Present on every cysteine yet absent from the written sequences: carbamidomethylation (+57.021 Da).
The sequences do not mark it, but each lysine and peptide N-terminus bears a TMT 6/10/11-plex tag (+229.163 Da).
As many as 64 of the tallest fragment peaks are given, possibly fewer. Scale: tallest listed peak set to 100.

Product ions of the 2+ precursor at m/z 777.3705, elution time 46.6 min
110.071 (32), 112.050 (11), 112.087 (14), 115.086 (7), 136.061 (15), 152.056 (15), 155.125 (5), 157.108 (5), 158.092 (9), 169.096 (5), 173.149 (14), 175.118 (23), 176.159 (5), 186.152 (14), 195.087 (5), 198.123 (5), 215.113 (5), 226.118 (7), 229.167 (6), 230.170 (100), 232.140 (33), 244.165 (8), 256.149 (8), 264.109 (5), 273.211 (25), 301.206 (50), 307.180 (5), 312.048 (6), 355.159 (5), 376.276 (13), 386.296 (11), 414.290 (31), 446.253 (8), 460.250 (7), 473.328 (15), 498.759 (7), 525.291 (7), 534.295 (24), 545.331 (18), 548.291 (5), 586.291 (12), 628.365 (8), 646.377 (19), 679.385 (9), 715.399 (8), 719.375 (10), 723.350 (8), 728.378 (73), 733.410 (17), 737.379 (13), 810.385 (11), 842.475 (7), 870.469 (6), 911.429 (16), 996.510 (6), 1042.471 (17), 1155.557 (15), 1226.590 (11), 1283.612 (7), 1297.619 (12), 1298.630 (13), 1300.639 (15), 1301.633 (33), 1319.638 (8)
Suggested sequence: ALMTSHGS(+79.97)VEGR
Chance of being right: 0.99
Runners-up: none close
Calculated monoisotopic mass: 1552.7272 Da | Explained intensity: 64% | Protein: Protein ECT2 (ECT2, Q9H8V3) | Location: 854-865 | Species: Homo sapiens | Order not shown by the fragments: G7-S8, V9-E10
Ion assignments:
175.118	y1
232.140	y2
460.250	y4
301.206	b1
414.290	b2
545.331	b3
646.377	b4
733.410	b5
870.469	b6
157.108	y1-H2O
158.092	y1-NH3
215.113	y2-NH3
586.291	y6-H3PO4
723.350	y7-H3PO4
810.385	y8-H3PO4
911.429	y9-H3PO4
1042.471	y10-H3PO4
1155.557	y11-H3PO4
628.365	b4-H2O
715.399	b5-H2O
996.510	b8-H3PO4
498.759	b8-H3PO4(2+)
548.291	b9-H3PO4(2+)
273.211	a1
386.296	a2
842.475	a6
728.378	p-H3PO4(2+)
195.087	internal HG
110.071	immonium H
112.087	immonium R-NH3
230.170	tag ion

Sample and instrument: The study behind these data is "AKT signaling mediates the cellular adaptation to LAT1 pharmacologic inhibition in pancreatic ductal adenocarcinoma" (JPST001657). The origin of the sample is Homo sapiens. Enzyme: trypsin. Data acquired on Q Exactive.